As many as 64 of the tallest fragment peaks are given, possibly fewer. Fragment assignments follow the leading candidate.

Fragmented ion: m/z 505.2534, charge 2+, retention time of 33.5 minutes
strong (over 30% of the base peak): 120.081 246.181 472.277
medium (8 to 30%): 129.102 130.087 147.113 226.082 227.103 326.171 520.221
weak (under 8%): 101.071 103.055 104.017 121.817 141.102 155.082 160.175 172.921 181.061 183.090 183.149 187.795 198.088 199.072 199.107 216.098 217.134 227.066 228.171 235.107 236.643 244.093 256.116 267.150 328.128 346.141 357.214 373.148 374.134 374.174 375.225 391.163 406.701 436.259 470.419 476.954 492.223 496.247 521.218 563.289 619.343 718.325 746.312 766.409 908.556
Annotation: 147.113 y_1 +K; 246.181 y_2 +V; 375.225 y_3 +E; 472.277 y_4 +P; 236.643 y_4(2+); 619.343 y_5 +F; 766.409 y_6 +F; 244.093 b_2 +QD; 391.163 b_3 +F; 129.102 y_1-H2O; 130.087 y_1-NH3; 228.171 y_2-H2O; 357.214 y_3-H2O; 226.082 b_2-H2O; 227.066 b_2-NH3; 373.148 b_3-H2O; 374.134 b_3-NH3; 520.221 b_4-H2O; 746.312 b_6-H2O; 101.071 a_1; 216.098 a_2; 496.247 precursor-H2O(2+); 199.107 int. PE-CO; 227.103 int. PE; 326.171 int. PEV; 374.174 int. FPE; 120.081 F immonium
Proposed sequence: QDFFPEVK
P(correct): 0.99
Formula: C48H68N10O14 | Calculated mass: 1008.4916 Da | Error: +0.6 ppm | Bonds covered: 6 of 7 | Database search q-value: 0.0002 | Observed mass: 1008.492 Da

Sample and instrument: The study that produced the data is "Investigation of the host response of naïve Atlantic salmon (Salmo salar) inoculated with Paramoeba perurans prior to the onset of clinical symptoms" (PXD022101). The sample originates from Salmo salar. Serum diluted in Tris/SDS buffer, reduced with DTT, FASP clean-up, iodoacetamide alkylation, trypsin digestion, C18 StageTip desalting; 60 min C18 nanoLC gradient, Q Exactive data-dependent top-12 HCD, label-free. Conditions of this sample: material: blood serum. The proteins had been digested by trypsin. The measurements used Q Exactive as the mass spectrometer and HCD for fragmentation.